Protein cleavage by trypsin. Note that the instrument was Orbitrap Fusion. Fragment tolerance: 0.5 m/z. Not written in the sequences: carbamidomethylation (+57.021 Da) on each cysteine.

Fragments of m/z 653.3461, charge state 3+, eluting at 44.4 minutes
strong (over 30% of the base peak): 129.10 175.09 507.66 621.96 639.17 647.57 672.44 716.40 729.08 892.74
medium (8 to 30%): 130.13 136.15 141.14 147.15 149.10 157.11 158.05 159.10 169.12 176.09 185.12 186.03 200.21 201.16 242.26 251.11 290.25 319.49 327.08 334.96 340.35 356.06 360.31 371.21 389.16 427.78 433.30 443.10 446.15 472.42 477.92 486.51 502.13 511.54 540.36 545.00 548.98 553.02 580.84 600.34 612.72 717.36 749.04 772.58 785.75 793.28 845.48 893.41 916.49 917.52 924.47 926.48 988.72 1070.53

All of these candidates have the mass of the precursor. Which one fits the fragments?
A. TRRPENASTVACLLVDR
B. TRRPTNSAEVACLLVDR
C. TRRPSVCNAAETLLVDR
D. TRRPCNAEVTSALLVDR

C

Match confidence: confident, 99%
Fragment ions: 157.11 is y1-H2O, 158.05 is y1-NH3, 175.09 is y1, 290.25 is y2, 371.21 is y3-H2O, 389.16 is y3, 486.51 is b8^2 or b13^3, 502.13 is y4, 621.96 is b11^2, 647.57 is precursor-H2O^3, 672.44 is b12^2, 716.40 is y6, 717.36 is y6 iso1, 729.08 is b13^2, 845.48 is y7, 892.74 is b16^2, 916.49 is y8, 917.52 is y8 iso1